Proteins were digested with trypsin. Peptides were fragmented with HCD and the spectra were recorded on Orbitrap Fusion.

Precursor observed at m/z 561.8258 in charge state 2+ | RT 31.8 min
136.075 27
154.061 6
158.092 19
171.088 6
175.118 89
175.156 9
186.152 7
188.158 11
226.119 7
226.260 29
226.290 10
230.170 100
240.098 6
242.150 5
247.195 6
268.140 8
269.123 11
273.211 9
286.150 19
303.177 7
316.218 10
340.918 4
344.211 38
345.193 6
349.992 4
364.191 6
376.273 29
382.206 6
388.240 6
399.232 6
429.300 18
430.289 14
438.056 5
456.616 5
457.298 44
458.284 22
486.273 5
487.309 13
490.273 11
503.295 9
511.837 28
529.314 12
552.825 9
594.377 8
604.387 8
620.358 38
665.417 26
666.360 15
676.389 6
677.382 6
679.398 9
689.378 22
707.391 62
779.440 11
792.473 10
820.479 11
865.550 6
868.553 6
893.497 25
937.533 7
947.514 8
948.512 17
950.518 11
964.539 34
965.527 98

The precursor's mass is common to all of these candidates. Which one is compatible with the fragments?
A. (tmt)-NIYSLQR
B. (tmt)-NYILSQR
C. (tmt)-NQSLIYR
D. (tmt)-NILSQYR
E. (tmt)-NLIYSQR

A, which is (tmt)-NIYSLQR.

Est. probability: 99%
Assigned peaks: imm(Y) 136.075 | y1-NH3 158.092 | y1 175.118 | tag ion 230.170 | internal LQ 242.150 | y2-NH3 286.150 | y2 303.177 | a1 316.218 | b1 344.211 | y3-NH3 399.232 | a2 429.300 | b2 457.298 | y4-NH3 486.273 | y4 503.295 | precursor-H2O++ 552.825 | b3 620.358 | y5 666.360 | a4 679.398 | b4-H2O 689.378 | b4 707.391 | y6 779.440 | b5 820.479